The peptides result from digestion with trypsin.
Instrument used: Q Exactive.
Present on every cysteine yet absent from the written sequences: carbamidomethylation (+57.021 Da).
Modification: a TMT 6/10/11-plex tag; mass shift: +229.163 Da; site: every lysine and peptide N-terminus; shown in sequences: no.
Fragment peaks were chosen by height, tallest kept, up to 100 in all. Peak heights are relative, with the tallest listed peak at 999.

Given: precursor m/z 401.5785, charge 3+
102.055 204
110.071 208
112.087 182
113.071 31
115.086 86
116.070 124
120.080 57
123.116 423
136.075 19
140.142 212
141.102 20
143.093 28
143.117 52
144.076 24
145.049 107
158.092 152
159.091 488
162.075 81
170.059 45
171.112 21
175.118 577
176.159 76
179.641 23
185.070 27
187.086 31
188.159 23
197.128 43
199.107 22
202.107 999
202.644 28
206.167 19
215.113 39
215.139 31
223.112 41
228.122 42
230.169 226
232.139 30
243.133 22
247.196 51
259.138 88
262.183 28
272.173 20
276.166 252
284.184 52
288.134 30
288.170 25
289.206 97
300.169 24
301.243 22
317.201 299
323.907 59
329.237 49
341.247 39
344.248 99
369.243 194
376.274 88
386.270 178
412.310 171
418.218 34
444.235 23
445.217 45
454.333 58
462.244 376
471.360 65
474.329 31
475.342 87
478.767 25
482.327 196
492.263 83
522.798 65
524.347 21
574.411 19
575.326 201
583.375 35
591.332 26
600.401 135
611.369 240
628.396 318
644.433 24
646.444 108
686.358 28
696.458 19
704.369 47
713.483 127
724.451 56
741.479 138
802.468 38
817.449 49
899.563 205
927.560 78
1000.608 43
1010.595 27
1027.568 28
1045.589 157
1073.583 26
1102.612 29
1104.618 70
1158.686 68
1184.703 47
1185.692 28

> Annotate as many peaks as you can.
immonium E (102.055), immonium R-NH3 (112.087), y1-NH3 (158.092), immonium W (159.091), y1 (175.118), y3-NH3++ (223.112), cleaved tag (230.169), y2-NH3 (259.138), y2 (276.166), y4++ (288.170), b1 (386.270), y3-H2O (444.235), y3-NH3 (445.217), y3 (462.244), a2 (471.360), b2-NH3 (482.327), y4 (575.326), a3 (600.401), b3-NH3 (611.369), b3 (628.396), y5-H2O (686.358), y5 (704.369), a4 (713.483), b4-NH3 (724.451), b4 (741.479), y6 (817.449), a5 (899.563), b5 (927.560), b6-H2O (1010.595)

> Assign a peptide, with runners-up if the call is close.
RLELWTR
Confidence in the match: fairly high, 90%
Also possible: RIEIWTR [very low, 10%]
Mass alone cannot separate the I and L versions.

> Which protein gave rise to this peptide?
phosphatidylinositol-3,5-bisphosphate 3-phosphatase (NEMVEDRAFT_v1g241000, A7RVM7), residues 533 to 539; number of other genes with the same peptide: 1.